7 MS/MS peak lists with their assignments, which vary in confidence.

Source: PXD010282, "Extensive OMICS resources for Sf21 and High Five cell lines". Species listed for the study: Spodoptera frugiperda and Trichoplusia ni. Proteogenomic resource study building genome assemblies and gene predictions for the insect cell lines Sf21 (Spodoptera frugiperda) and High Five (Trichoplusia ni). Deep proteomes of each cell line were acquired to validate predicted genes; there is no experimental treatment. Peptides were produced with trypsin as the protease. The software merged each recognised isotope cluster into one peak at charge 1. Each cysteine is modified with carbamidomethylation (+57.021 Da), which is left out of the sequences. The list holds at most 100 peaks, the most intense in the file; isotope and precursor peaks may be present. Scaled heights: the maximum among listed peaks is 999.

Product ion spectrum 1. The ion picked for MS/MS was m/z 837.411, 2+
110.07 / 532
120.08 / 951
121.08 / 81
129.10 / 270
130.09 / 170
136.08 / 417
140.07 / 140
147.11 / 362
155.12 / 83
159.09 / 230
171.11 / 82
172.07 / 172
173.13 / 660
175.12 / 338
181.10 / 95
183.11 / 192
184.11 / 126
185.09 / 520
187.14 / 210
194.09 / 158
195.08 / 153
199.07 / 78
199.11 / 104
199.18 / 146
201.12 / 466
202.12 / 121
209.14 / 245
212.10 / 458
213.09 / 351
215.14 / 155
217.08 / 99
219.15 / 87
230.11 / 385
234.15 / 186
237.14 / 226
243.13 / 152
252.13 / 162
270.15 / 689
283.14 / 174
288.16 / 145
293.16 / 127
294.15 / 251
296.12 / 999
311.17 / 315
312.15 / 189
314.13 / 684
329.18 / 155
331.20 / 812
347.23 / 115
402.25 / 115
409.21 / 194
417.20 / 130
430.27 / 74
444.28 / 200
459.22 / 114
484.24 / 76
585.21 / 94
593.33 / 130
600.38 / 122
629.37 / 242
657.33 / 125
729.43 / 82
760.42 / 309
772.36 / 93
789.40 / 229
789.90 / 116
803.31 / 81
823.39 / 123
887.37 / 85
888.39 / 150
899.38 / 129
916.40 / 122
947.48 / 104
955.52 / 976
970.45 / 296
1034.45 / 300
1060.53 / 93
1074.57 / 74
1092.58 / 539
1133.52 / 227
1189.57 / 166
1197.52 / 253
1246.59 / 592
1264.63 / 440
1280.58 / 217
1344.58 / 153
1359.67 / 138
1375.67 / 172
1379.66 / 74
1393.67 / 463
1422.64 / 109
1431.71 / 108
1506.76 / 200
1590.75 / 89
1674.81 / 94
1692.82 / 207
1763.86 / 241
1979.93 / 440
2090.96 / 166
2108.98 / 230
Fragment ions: no assignments
Candidate sequences: unassigned

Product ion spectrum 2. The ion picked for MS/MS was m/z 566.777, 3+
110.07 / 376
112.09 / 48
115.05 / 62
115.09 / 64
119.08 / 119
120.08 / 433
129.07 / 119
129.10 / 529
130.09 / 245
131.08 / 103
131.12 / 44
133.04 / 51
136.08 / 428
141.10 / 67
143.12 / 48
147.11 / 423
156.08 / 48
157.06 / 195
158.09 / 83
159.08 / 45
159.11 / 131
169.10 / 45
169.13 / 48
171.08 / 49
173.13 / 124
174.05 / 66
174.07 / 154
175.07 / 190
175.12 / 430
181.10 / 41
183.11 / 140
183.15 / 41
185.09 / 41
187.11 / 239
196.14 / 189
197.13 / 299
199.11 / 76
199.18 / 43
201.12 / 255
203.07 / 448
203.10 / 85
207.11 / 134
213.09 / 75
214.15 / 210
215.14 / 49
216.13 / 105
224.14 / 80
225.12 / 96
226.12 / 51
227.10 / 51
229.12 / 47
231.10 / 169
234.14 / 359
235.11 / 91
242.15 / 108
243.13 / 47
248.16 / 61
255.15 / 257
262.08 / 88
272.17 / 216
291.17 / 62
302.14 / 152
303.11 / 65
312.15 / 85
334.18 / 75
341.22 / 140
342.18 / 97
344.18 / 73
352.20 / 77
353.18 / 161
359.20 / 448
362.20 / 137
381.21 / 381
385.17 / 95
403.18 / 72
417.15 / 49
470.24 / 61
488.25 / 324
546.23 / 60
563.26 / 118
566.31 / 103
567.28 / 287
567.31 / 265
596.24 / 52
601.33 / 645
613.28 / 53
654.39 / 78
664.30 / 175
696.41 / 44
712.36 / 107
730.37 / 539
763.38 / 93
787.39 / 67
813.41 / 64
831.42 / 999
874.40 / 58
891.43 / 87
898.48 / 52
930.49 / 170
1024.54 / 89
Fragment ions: no assignments
Candidate sequences: no reliable match

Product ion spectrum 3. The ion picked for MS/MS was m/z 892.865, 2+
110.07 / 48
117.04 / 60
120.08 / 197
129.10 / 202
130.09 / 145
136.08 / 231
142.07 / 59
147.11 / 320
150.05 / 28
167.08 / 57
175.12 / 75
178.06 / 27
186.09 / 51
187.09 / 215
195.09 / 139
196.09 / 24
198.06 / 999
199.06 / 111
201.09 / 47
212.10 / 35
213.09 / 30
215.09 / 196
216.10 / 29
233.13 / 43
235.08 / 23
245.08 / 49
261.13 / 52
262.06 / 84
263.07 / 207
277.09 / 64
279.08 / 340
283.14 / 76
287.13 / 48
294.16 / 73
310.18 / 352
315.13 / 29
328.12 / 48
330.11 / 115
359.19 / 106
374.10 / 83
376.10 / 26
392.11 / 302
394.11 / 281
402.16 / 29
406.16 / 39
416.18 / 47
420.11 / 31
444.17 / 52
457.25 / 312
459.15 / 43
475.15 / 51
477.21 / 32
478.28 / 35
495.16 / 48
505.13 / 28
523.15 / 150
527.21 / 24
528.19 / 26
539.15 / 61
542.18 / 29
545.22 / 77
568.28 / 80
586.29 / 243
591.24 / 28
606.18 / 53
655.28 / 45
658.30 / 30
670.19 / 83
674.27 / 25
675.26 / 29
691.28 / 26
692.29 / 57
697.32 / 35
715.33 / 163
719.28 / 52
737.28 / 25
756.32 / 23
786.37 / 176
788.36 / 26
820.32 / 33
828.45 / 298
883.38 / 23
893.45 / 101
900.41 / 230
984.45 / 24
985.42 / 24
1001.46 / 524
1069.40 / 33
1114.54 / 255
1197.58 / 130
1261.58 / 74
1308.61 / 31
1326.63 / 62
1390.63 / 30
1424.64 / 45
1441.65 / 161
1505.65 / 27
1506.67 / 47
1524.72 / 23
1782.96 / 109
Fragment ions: no assignments
Candidate sequences: unknown

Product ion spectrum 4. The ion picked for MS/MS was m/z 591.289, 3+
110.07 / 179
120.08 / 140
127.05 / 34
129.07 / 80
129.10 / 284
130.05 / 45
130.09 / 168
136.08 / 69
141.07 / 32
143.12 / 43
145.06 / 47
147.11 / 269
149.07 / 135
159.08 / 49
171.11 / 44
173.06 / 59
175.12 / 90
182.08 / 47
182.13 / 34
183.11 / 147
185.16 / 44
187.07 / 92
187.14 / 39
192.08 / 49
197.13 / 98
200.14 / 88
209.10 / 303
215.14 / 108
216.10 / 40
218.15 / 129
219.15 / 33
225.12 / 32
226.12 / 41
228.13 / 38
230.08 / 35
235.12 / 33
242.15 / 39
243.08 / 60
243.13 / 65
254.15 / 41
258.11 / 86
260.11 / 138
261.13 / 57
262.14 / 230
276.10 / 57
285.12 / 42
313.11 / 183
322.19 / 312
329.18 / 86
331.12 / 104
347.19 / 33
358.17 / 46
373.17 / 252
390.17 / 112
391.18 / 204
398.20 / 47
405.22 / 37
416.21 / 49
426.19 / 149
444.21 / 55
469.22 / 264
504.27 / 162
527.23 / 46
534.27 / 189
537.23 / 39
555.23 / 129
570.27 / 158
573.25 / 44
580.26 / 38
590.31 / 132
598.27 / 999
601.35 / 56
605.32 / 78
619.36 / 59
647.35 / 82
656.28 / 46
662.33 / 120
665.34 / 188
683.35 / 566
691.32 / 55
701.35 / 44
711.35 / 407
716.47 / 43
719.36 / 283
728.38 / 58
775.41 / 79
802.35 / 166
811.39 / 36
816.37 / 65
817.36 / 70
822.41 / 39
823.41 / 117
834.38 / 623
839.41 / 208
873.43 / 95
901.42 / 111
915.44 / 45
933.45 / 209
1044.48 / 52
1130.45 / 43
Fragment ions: no assignments
Candidate sequences: no peptide assigned

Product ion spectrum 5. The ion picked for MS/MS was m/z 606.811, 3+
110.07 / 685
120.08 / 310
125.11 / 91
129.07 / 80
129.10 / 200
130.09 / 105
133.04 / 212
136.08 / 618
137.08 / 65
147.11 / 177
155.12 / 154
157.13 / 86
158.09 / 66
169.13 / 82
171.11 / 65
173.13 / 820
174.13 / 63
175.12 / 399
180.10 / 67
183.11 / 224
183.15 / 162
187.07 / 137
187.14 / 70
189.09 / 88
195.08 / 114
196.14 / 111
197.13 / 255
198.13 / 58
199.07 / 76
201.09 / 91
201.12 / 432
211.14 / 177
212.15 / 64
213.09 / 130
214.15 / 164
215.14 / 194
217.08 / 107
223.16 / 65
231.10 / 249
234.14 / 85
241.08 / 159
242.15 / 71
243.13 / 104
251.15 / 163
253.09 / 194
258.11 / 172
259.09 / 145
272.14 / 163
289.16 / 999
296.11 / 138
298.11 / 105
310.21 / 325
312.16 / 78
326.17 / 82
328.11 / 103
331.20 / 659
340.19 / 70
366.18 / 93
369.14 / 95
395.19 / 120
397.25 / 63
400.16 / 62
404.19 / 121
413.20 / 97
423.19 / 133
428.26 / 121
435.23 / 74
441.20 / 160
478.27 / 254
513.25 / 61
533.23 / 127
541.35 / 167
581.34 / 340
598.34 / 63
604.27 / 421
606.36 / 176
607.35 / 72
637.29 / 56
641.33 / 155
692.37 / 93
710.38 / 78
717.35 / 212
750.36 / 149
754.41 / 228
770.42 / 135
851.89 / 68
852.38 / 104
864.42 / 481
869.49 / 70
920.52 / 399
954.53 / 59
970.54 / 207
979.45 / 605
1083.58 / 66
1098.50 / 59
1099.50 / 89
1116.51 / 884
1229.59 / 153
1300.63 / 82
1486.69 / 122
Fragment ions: no assignments
Candidate sequences: no peptide assigned

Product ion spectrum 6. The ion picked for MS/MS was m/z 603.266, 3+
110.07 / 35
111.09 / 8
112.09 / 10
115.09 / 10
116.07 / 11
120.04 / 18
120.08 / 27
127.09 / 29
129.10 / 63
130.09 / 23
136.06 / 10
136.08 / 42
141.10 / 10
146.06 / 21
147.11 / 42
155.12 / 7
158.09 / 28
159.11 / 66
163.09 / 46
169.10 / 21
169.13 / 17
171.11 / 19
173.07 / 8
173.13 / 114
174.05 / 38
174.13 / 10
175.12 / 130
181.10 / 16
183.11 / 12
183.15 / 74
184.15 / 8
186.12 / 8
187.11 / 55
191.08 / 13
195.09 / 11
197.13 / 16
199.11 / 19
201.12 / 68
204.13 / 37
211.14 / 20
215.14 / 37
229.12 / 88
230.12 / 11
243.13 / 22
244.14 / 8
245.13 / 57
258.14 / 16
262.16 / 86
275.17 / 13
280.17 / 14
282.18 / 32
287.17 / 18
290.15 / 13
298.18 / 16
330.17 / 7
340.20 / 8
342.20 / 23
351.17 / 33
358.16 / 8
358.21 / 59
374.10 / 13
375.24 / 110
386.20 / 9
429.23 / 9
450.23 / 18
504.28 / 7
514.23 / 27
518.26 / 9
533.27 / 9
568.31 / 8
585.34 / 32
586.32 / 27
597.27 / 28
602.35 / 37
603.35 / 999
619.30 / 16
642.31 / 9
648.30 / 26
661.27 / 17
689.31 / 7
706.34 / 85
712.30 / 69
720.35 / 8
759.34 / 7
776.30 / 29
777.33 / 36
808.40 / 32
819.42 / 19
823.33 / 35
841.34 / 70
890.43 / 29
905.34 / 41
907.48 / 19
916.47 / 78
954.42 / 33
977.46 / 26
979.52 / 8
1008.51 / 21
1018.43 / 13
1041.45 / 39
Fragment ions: no assignments
Candidate sequences: unassigned

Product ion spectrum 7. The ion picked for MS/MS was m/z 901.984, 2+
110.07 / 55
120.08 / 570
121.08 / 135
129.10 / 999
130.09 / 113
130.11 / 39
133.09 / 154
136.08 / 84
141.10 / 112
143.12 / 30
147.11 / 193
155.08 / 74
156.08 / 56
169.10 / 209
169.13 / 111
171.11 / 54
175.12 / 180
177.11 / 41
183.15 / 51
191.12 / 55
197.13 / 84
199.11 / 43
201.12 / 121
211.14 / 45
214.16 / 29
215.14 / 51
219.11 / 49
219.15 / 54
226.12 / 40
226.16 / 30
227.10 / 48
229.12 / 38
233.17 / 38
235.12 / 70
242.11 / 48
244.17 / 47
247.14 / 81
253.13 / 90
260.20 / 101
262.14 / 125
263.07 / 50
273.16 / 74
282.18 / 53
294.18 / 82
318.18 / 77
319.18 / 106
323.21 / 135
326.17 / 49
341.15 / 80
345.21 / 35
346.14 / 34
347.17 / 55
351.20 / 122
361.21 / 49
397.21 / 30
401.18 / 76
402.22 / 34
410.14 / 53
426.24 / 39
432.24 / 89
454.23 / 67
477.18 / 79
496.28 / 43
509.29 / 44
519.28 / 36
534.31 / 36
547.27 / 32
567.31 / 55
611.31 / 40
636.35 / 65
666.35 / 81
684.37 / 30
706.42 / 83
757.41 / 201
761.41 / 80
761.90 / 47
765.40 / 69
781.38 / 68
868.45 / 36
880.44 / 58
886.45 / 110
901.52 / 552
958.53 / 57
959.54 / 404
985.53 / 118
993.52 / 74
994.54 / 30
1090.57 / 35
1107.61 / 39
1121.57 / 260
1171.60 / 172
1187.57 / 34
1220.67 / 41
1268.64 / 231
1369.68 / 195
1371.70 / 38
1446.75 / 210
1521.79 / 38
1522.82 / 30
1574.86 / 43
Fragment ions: y1 +K at 147.11, y2 +D at 262.14, y3 +V at 361.21, y4 +A at 432.24, y5 +D at 547.27, y7 +PL at 757.41, y8 +E at 886.45, y9 +V at 985.53, y10 +W at 1171.60, y14 at 1521.79, y14++ at 761.41, b2 +AP at 169.10, b3 +L at 282.18, y1-H2O at 129.10, y1-NH3 at 130.09, y8-H2O at 868.45, a2 at 141.10, y1-H2O iso1 at 130.11
Candidate sequences: {"APLPGPVWVEPLDAVDK": "98%"}
Bond coverage: 11 of 16
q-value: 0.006
Stretches of unproven order: A1-P2, P4-V7, P11-L12